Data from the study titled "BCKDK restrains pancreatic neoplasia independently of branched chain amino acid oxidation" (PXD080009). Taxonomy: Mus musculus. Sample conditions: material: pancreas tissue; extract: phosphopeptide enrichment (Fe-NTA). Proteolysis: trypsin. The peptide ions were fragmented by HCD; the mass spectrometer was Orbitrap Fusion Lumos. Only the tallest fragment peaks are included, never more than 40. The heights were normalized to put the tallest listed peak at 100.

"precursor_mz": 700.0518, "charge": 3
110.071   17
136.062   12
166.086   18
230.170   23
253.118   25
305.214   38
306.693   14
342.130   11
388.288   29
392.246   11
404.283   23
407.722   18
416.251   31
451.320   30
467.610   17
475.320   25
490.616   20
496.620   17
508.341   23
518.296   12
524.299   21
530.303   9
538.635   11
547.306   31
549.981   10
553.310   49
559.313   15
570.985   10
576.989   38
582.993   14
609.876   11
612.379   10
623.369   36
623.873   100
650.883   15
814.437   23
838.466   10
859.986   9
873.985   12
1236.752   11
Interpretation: (tmtpro)-VAHSDK(tmtpro)PGSTSAVSF [very strong]
PTMs: a TMTpro tag on the N-terminus and a TMTpro tag on K6; Molecular formula: C80[13C]14H150N20[15N]4O29; Calculated monoisotopic mass: 2097.1352 Da; Precursor error: -0.8 ppm; Backbone bonds with an ion: 9 of 14; Source protein: Vesicle-associated membrane protein-associated protein A (Vapa, Q9WV55); Residues: 206-220; Observed mass: 2097.134 Da; Order taken from the database: S4-D5, P7-S11
Peak identities:
110.071   17 immonium H
136.062   12 none
166.086   18 y1
230.170   23 none
253.118   25 y2
305.214   38 cleaved tag
306.693   14 b3^2+
342.130   11 none
388.288   29 none
392.246   11 none
404.283   23 b1
407.722   18 b5^2+
416.251   31 none
451.320   30 none
467.610   17 none
475.320   25 b2
490.616   20 none
496.620   17 none
508.341   23 none
518.296   12 none
524.299   21 none
530.303   9 none
538.635   11 none
547.306   31 none
549.981   10 none
553.310   49 none
559.313   15 none
570.985   10 none
576.989   38 none
582.993   14 none
609.876   11 none
612.379   10 b3
623.369   36 none
623.873   100 b6^2+
650.883   15 none
814.437   23 b5
838.466   10 b11^2+
859.986   9 none
873.985   12 b12^2+
1236.752   11 none